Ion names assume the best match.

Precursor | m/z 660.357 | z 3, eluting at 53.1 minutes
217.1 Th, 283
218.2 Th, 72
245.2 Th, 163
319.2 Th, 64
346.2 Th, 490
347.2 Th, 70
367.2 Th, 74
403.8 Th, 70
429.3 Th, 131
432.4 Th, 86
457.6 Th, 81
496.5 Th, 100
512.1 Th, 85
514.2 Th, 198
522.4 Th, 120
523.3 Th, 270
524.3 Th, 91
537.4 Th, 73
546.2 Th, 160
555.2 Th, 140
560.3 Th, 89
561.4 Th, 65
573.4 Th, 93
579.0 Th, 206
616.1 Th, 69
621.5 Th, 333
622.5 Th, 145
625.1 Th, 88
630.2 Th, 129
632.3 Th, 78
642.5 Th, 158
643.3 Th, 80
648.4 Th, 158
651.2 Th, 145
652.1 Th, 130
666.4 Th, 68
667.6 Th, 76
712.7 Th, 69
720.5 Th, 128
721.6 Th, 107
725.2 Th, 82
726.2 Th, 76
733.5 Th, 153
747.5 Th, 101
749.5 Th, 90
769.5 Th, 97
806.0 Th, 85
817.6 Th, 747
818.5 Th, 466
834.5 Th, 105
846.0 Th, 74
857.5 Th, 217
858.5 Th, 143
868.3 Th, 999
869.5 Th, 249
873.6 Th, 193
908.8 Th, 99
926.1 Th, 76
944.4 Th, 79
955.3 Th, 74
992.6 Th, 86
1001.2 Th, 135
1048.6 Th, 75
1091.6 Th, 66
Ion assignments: y5 (621.5), y6 (720.5), y11(2+) (648.4), y12(2+) (712.7), y14(2+) (817.6), y15(2+) (868.3), b2 (245.2), b3 (346.2), b11(2+) (630.2), y4-18 (546.2), b6-18 (666.4), a2 (217.1), y5 13C (622.5)
Shortlist:
- MITPLQPEHVLVGQNFR 0.99
PTMs: none | Molecular formula: C89H143N25O24S | Monoisotopic mass: 1978.0459 Da | Intensity explained: 39% | Backbone bonds with an ion: 6 of 16 | Precursor neutral mass: 1978.049 Da | Stretches of unproven order: M1-I2, P4-L5, P7-L11, G13-R17

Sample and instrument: The sample was sourced from Cutibacterium granulosum DSM 20700. The sample was digested using trypsin. Fragment spectra were generated by CID and measured on Orbitrap Fusion Lumos. Fragment m/z values are accurate only to about 0.5.